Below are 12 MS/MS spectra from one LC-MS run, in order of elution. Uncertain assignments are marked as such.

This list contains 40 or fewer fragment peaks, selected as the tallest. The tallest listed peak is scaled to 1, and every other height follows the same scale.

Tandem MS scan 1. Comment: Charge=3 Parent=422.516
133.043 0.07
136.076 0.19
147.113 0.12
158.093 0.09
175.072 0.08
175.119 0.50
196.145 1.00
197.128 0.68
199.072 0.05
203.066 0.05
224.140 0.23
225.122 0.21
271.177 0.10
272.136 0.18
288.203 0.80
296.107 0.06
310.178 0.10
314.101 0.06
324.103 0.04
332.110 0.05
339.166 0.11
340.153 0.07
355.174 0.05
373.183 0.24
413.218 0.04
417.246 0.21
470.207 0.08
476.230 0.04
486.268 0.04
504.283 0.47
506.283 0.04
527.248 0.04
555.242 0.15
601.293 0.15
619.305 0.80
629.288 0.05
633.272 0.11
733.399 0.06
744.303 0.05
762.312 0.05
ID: RN[Deamidated]TMEYC[Carbamidomethyl]YK - 0.95
Theoretical neutral mass: 1264.5216 Da
Matched intensity: 16%
Explained peaks: 133.04 -> imm(C(cam)) | 136.08 -> imm(Y) | 147.11 -> y1 | 272.14 -> b2 | 310.18 -> y2 | 355.17 -> b3-H2O | 373.18 -> b3 | 470.21 -> y3 | 633.27 -> b5 | 744.30 -> y5-H2O | 762.31 -> y5

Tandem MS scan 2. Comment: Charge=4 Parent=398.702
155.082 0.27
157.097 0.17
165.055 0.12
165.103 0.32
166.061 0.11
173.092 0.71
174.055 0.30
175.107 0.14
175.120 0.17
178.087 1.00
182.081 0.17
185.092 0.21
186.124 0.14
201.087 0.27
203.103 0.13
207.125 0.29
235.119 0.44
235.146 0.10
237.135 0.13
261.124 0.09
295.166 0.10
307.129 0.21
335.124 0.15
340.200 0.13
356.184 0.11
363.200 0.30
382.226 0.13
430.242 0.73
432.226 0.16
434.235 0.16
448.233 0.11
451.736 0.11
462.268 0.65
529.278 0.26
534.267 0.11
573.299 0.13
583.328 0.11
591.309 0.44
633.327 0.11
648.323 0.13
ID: AETTSTVHVHPHLY - 0.90
Theoretical neutral mass: 1590.7791 Da
Matched intensity: 19%
Explained peaks: 173.09 -> a2 | 182.08 -> y1 | 201.09 -> b2 | 295.17 -> y2 | 432.23 -> y3 | 451.74 -> y7++ | 529.28 -> y4

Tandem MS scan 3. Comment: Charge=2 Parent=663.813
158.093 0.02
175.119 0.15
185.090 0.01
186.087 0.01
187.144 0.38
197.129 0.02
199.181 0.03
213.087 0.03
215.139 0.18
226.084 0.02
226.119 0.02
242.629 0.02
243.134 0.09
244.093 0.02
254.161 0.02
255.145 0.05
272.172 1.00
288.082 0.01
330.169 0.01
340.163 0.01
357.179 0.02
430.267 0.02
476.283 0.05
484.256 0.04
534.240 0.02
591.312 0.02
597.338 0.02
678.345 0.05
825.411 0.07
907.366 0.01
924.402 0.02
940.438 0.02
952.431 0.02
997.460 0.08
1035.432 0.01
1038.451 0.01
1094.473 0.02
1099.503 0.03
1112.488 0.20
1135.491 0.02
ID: TLN[Deamidated]GDFSDTTVR - 0.99
Theoretical neutral mass: 1325.6099 Da
Matched intensity: 46%
Explained peaks: 158.09 -> y1-NH3 | 175.12 -> y1 | 187.14 -> a2 | 197.13 -> b2-H2O | 215.14 -> b2 | 288.08 -> internal N[Deamidated]GD | 330.17 -> b3 | 476.28 -> y4 | 591.31 -> y5 | 678.35 -> y6 | 825.41 -> y7 | 940.44 -> y8 | 997.46 -> y9 | 1035.43 -> b10-H2O | 1094.47 -> y10-H2O | 1112.49 -> y10 | 1135.49 -> b11-NH3

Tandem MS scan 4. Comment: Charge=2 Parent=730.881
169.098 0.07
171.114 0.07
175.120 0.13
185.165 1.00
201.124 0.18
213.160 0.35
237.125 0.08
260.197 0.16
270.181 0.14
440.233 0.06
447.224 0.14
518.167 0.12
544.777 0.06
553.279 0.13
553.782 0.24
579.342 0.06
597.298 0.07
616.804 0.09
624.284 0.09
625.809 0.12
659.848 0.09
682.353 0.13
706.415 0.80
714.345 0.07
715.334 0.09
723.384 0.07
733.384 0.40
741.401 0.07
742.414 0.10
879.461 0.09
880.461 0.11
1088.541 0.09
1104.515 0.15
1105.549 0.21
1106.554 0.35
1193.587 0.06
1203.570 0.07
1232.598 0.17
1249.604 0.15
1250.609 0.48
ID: unidentified

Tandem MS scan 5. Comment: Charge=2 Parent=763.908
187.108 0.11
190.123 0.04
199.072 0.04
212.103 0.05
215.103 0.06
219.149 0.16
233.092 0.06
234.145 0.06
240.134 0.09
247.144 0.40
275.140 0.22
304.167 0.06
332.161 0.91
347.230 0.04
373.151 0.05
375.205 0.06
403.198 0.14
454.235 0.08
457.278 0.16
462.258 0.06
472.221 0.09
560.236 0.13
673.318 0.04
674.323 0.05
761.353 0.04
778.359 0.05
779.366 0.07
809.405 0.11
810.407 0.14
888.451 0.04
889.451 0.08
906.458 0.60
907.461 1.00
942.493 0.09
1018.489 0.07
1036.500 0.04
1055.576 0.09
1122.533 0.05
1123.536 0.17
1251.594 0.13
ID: DVEKLQEN[Deamidated]LPNVK - 0.40; DVEKLQ[Deamidated]ENLPNVK - 0.15
The peaks do not settle the modification site.
Explained peaks, taking the likeliest candidate: 187.11 -> a2 | 215.10 -> b2 | 454.24 -> b4-H2O | 457.28 -> y4 | 942.49 -> y8 | 1055.58 -> y9

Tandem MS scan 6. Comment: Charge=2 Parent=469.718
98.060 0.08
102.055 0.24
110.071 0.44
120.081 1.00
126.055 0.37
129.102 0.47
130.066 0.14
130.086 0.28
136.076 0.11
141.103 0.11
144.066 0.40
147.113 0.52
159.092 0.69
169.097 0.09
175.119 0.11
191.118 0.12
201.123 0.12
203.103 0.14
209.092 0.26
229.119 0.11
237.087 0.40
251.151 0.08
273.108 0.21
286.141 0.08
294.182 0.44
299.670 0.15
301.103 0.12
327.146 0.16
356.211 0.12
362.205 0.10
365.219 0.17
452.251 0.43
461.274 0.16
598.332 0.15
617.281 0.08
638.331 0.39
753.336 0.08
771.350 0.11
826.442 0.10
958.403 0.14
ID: [Acetyl]-EEWSAFK - 0.85
Theoretical neutral mass: 937.4181 Da
Matched intensity: 57%
Explained peaks: 102.06 -> imm(E) | 120.08 -> imm(F) | 129.10 -> y1-H2O | 130.09 -> y1-NH3 | 144.07 -> a1 | 147.11 -> y1 | 159.09 -> imm(W) | 273.11 -> a2 | 294.18 -> y2 | 301.10 -> b2 | 365.22 -> y3 | 452.25 -> y4 | 638.33 -> y5

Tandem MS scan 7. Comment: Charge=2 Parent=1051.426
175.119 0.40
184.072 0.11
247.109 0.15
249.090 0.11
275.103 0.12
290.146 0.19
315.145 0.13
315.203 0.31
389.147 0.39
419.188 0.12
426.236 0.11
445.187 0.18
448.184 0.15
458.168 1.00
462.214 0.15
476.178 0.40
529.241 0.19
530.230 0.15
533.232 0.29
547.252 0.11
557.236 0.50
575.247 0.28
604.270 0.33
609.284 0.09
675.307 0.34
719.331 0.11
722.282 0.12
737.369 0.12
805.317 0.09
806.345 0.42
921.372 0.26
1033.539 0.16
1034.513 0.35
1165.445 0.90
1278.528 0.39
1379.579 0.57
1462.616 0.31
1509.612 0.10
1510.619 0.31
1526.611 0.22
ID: unidentified

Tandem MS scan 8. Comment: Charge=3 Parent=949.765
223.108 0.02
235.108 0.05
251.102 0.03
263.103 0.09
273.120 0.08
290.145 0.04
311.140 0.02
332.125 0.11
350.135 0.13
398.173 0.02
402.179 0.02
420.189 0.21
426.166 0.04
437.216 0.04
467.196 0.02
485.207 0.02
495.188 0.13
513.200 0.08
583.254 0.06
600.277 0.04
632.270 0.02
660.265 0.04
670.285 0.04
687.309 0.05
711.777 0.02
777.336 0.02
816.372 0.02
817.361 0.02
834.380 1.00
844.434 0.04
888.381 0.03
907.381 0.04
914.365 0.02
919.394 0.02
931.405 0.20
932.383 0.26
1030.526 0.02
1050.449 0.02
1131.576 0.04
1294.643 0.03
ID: K[Carbamidomethyl]M[Oxidation]ETDVTGDC[Carbamidomethyl]ETLYTVSPVASEWR - 0.25; [Carbamidomethyl]-KM[Oxidation]ETDVTGDC[Carbamidomethyl]ETLYTVSPVASEWR - 0.10
The peaks do not settle the modification site.
Explained peaks, taking the likeliest candidate: 273.12 -> b4-H2O++ | 660.27 -> b5-H2O | 711.78 -> b12-H2O++ | 777.34 -> b6 | 844.43 -> y7 | 1030.53 -> y9 | 1050.45 -> b9 | 1131.58 -> y10 | 1294.64 -> y11

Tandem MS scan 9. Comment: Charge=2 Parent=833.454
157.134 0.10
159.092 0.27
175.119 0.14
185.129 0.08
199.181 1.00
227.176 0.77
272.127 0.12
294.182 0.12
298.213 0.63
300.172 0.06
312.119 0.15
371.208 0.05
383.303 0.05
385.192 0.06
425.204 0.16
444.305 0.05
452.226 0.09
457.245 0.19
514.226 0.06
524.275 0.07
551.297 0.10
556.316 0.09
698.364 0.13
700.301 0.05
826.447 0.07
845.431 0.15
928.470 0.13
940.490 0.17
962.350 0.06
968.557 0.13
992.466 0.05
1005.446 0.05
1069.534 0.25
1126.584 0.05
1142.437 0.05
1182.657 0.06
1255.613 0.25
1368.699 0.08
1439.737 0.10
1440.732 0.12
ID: LIALWENNK[Formyl]VYFK - 0.90
Theoretical neutral mass: 1664.8926 Da
Matched intensity: 70%
Explained peaks: 157.13 -> internal IA-CO | 159.09 -> imm(W) | 185.13 -> internal IA | 199.18 -> a2 | 227.18 -> b2 | 294.18 -> y2 | 298.21 -> b3 | 300.17 -> internal LW | 371.21 -> internal ALW | 457.25 -> y3 | 514.23 -> internal ENNK[Formyl] | 556.32 -> y4 | 826.45 -> y6 | 940.49 -> y7 | 1069.53 -> y8 | 1255.61 -> y9 | 1368.70 -> y10 | 1439.74 -> y11 | 1440.73 -> y11 iso1

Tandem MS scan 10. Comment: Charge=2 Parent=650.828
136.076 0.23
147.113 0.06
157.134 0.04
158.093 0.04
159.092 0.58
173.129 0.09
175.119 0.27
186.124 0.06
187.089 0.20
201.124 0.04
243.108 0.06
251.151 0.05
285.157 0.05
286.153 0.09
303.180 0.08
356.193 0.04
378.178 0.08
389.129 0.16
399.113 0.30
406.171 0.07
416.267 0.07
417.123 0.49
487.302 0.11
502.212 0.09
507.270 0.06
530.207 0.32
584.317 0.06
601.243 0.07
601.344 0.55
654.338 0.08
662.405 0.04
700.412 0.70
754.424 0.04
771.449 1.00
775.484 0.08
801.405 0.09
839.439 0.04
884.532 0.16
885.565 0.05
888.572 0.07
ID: C[Pyro-carbamidomethyl]SWLAVNALQR - 0.70
Explained peaks: 158.09 -> y1-NH3 | 159.09 -> imm(W) | 175.12 -> y1 | 285.16 -> internal AVN | 286.15 -> y2-NH3 | 303.18 -> y2 | 356.19 -> internal AVNA | 389.13 -> a3 | 399.11 -> b3-H2O | 416.27 -> y3 | 417.12 -> b3 | 487.30 -> y4 | 502.21 -> a4 | 530.21 -> b4 | 584.32 -> y5-NH3 | 601.24 -> b5 | 601.34 -> y5 | 700.41 -> y6 | 754.42 -> y7-NH3 | 771.45 -> y7 | 884.53 -> y8

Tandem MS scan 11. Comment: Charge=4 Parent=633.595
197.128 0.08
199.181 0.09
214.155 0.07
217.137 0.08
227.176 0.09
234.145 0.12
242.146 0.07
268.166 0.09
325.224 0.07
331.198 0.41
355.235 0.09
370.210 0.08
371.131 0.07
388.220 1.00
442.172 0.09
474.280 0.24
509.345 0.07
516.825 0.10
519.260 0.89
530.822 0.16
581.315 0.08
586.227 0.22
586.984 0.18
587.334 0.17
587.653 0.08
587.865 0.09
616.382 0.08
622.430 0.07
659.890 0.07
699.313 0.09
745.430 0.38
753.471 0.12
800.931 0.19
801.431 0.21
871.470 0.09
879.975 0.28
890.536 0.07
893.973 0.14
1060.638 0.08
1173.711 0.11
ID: KPVALLMHGLLGSAD[Dehydrated]DWLLMGPSK - 0.35; KPVALLMHGLLGSADD[Dehydrated]WLLMGPSK - 0.30; KPVALLMHGLLGS[Dehydrated]ADDWLLMGPSK - 0.20
The peaks do not settle the modification site.
Explained peaks, taking the likeliest candidate: 197.13 -> internal PV | 199.18 -> internal LL-CO | 227.18 -> internal LL | 234.15 -> y2 | 268.17 -> internal PVA | 325.22 -> b3 | 331.20 -> y3 | 370.21 -> y4-H2O | 388.22 -> y4 | 474.28 -> b9++ | 509.35 -> b5 | 519.26 -> y5 | 530.82 -> b10++ | 622.43 -> b6 | 745.43 -> y7 | 753.47 -> b7 | 800.93 -> b16++ | 801.43 -> b16++ iso1 | 890.54 -> b8 | 893.97 -> b17++ | 1060.64 -> b10 | 1173.71 -> b11

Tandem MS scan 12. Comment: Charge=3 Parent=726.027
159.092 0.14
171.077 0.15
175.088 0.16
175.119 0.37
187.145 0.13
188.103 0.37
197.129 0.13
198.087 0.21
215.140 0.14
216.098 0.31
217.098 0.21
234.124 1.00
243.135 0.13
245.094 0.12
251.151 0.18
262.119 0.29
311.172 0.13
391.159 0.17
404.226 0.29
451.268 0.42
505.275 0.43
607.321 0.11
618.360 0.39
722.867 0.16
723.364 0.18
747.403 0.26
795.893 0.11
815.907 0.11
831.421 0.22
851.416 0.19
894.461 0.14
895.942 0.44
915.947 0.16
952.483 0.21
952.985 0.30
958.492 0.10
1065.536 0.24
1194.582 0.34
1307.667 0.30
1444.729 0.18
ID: NFELN[Deamidated]IHLEGNFELTGATR - 0.90
Theoretical neutral mass: 2175.0596 Da
Matched intensity: 58%
Explained peaks: 175.12 -> y1 | 187.15 -> internal LT-CO | 197.13 -> internal LT-H2O | 215.14 -> internal LT | 234.12 -> a2 | 243.14 -> internal EL | 245.09 -> b2-NH3 | 251.15 -> internal IH | 262.12 -> b2 | 391.16 -> b3 | 404.23 -> y4 | 505.28 -> y5 | 618.36 -> y6 | 722.87 -> y13++ | 723.36 -> y13++ iso1 | 747.40 -> y7 | 851.42 -> b7-H2O | 1065.54 -> y10 | 1194.58 -> y11 | 1307.67 -> y12 | 1444.73 -> y13

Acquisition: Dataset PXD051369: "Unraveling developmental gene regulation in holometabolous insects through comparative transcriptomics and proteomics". Sample organism: Bombyx mori. Sample conditions: material: whole animal; time: egg, freshly laid (white); stage: egg. Proteins were digested with trypsin. The measurements used Orbitrap Exploris 480 as the mass spectrometer and HCD for fragmentation.